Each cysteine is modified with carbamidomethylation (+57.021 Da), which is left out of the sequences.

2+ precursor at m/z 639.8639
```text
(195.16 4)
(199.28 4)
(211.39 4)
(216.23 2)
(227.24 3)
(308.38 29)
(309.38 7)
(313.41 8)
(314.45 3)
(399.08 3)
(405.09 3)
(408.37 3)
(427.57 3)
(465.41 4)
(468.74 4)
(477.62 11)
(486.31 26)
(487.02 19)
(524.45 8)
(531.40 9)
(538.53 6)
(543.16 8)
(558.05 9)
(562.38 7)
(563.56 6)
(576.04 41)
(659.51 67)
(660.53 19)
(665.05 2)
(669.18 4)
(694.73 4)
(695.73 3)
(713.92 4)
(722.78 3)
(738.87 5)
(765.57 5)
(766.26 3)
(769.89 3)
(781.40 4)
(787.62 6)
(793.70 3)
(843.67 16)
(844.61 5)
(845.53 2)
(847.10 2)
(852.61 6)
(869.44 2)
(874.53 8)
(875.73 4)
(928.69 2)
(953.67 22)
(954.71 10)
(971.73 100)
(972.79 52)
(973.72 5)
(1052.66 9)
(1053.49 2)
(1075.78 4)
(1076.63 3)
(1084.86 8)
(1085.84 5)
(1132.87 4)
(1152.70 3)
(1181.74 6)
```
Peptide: PPIPSKPPGGFGK (prob. 99%)
Mods: none
Elemental formula: C61H95N15O15
Monoisotopic mass: 1277.7132 Da
Precursor error: +0.0 ppm
Explained intensity: 67%
Bond coverage: 12 of 12
Protein: SH3 and PX domain-containing protein 2A (SH3PXD2A, Q5TCZ1)
Residues: 947-959
Measured neutral mass: 1277.713 Da
Residues whose order the peaks leave open: none
Ions assigned: b2 195.16 | b3 308.38 | y4 408.37 | y5 465.41 | y10-H2O++ 477.62 | y10++ 486.31 | y11++ 543.16 | b12-H2O++ 558.05 | y6 562.38 | y7 659.51 | y7 13C 660.53 | y8 787.62 | a9 843.67 | y9 874.53 | b10 928.69 | y10-H2O 953.67 | y10-H2O 13C 954.71 | y10 971.73 | y10 13C 972.79 | b11 1075.78 | b11 13C 1076.63 | y11 1084.86 | y11 13C 1085.84 | b12 1132.87 | y12 1181.74

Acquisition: Origin (species): Homo sapiens. Experimental condition: strain: MDA-MB-231; material: cells; extract: avidin pulldown of biotinylated proteins. Enzyme used for proteolysis: trypsin. Instrument: LTQ Orbitrap Velos. Fragment masses are of low resolution, good to about 0.5 m/z.